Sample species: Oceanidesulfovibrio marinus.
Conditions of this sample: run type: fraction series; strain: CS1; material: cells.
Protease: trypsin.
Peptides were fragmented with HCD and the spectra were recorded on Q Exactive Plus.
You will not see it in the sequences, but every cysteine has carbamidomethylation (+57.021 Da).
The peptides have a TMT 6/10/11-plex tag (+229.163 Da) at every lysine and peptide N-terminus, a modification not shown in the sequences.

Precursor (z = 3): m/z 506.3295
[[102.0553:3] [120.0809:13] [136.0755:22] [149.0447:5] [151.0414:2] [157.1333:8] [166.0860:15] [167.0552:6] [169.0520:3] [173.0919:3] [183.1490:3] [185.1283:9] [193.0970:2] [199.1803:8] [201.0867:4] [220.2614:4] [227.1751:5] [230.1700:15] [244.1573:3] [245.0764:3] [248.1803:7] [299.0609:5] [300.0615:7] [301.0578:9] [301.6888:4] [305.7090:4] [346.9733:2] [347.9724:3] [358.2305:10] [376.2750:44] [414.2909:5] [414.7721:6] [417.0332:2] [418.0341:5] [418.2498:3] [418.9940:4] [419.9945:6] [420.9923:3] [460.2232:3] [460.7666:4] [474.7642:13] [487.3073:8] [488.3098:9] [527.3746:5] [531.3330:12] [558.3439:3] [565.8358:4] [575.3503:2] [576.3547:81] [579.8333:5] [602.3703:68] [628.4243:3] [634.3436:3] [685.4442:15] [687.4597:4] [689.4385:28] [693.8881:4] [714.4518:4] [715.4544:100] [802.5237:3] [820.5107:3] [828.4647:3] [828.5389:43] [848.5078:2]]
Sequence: STLALLLAEK, probability 99%
Mods: only the fixed ones
Formula: C64[13C]8H127N13[15N]2O19
Monoisotopic mass: 1515.9642 Da
Error: +1.6 ppm
Explained intensity: 65%
Order not shown by the fragments: S1-T2, A8-E9
Peak labels: 376.28 (y1) | 576.35 (y3) | 689.44 (y4) | 802.52 (y5) | 418.25 (b2) | 531.33 (b3) | 602.37 (b4) | 715.45 (b5) | 828.54 (b6) | 487.31 (y2-18) | 244.16 (y2-18^2) | 558.34 (y3-18) | 687.46 (a5) | 157.13 (internal LA-28) | 173.09 (internal AE-28) | 185.13 (internal LA) | 199.18 (internal LL-28) | 201.09 (internal AE) | 227.18 (internal LL) | 102.06 (imm. E) | 230.17 (whole tag)